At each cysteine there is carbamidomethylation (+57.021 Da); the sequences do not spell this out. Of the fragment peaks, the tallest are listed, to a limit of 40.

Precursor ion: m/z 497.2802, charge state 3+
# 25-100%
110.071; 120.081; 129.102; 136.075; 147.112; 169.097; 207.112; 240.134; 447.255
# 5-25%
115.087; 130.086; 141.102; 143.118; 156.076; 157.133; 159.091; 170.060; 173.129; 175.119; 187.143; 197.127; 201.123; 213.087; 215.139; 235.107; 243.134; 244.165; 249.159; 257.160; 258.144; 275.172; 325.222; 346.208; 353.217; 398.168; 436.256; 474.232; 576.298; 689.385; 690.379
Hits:
1. AYPAAITILETAQK | 99%
Modifications: none | Molecular formula: C68H112N16O21 | Monoisotopic mass: 1488.8188 Da | Matched intensity: 52% | Bonds covered: 8 of 13 | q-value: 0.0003 | Protein match: E3 ubiquitin-protein ligase UBR5 (UBR5, O95071) | Position in protein: 1125-1138 | Species: Homo sapiens
Fragment ions: 129.102 (y1-H2O), 130.086 (y1-NH3), 136.075 (Imm-Y), 147.112 (y1), 207.112 (a2), 235.107 (b2), 240.134 (internal PAA), 257.160 (y2-H2O), 258.144 (y2-NH3), 275.172 (y2), 346.208 (y3), 353.217 (internal PAAI), 447.255 (y4), 474.232 (b5), 576.298 (y5), 689.385 (y6)

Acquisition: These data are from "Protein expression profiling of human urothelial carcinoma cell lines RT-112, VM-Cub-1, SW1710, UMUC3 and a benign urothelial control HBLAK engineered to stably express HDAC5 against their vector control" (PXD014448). Organism of origin: Homo sapiens. The proteins underwent trypsin digestion. The spectra come from Q Exactive, and fragmentation was by HCD.